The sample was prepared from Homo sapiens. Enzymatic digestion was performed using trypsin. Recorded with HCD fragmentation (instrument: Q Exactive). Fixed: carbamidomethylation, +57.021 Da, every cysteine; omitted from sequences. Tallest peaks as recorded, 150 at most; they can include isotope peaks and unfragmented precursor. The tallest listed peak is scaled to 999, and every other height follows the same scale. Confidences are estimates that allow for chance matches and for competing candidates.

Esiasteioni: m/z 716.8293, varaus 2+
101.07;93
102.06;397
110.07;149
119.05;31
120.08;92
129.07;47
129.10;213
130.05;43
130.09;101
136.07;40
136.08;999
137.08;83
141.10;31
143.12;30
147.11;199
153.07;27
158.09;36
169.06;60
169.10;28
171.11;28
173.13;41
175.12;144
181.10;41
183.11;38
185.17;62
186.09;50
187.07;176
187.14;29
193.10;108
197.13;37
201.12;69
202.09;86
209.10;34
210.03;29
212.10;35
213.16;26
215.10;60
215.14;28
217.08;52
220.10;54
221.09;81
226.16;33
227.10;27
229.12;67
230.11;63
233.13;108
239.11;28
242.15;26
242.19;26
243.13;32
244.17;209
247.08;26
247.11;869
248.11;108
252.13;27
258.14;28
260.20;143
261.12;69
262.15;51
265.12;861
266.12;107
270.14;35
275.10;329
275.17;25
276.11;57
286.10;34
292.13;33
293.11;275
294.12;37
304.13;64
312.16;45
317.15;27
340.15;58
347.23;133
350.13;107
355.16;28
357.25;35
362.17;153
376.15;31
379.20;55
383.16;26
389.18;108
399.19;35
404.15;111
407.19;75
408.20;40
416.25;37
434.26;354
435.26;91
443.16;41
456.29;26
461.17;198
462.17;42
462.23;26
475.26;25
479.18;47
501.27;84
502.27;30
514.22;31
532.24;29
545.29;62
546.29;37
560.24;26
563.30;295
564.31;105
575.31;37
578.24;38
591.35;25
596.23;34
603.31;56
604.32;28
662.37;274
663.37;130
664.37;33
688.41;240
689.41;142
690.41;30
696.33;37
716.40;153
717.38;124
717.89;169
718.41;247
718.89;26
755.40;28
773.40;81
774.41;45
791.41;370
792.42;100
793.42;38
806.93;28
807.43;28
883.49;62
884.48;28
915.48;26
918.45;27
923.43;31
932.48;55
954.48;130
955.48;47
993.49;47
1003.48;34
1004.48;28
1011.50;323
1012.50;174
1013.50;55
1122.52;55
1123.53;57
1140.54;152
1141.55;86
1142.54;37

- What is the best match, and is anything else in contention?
  EYEGYEVESSLK
Estimated confidence: 99%
Could also be: -

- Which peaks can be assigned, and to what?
  m/z 147.11: y1
m/z 260.20: y2
m/z 347.23: y3
m/z 434.26: y4
m/z 563.30: y5
m/z 662.37: y6
m/z 791.41: y7
m/z 954.48: y8
m/z 1011.50: y9
m/z 1140.54: y10
m/z 293.11: b2
m/z 479.18: b4
m/z 129.10: y1-H2O
m/z 130.09: y1-NH3
m/z 242.19: y2-H2O
m/z 416.25: y4-H2O
m/z 545.29: y5-H2O
m/z 773.40: y7-H2O
m/z 993.49: y9-H2O
m/z 275.10: b2-H2O
m/z 404.15: b3-H2O
m/z 461.17: b4-H2O
m/z 102.06: a1
m/z 265.12: a2
m/z 169.06: internal-EG-H2O
m/z 173.13: internal-SL-CO
m/z 183.11: internal-SL-H2O
m/z 187.07: internal-EG
m/z 193.10: internal-GY-CO
m/z 201.12: internal-SL
m/z 217.08: internal-ES
m/z 221.09: internal-GY
m/z 229.12: internal-EV
m/z 350.13: internal-YEG
m/z 136.08: imm Y
m/z 137.08: imm Y isotope
m/z 266.12: a2 isotope
m/z 276.11: b2-H2O isotope
m/z 294.12: b2 isotope
m/z 435.26: y4 isotope
m/z 462.17: b4-H2O isotope
m/z 564.31: y5 isotope
m/z 663.37: y6 isotope
m/z 664.37: y6 2nd isotope
m/z 774.41: y7-H2O isotope
m/z 792.42: y7 isotope
m/z 793.42: y7 2nd isotope
m/z 1012.50: y9 isotope
m/z 1141.55: y10 isotope

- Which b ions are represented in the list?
  b2 and b4.

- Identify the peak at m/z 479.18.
  The signal at m/z 479.18 corresponds to b4, namely the first 4 residues (EYEG), charge 1+.